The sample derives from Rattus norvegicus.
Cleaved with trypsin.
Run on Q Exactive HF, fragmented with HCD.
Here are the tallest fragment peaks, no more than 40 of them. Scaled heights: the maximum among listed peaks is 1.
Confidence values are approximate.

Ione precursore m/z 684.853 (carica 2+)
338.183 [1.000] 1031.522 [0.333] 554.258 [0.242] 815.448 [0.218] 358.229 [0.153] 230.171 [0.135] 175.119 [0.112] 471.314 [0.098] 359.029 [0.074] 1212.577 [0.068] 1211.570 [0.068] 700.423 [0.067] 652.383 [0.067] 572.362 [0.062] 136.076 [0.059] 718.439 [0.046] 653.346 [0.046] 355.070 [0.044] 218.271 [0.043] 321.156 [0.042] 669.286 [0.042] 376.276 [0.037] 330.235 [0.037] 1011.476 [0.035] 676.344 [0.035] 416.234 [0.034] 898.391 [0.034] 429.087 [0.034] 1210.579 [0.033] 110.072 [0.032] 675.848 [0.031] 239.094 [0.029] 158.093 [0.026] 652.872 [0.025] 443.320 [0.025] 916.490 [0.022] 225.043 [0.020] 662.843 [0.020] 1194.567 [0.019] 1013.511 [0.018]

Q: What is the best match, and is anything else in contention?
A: [+229.1629]-QITQN[+0.9840]TDYR
Match probability: 0.99

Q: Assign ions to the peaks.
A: 338.183 = y2, 1031.522 = b7, 554.258 = y4, 815.448 = b5, 358.229 = b1, 230.171 = intact tag, 175.119 = y1, 471.314 = b2, 700.423 = b4, 572.362 = b3, 136.076 = imm(Y), 321.156 = y2-NH3, 669.286 = y5, 330.235 = a1, 1011.476 = y8, 676.344 = p-NH3²⁺, 898.391 = y7, 675.848 = p-H2O²⁺, 158.093 = y1-NH3, 443.320 = a2, 916.490 = b6, 1013.511 = b7-H2O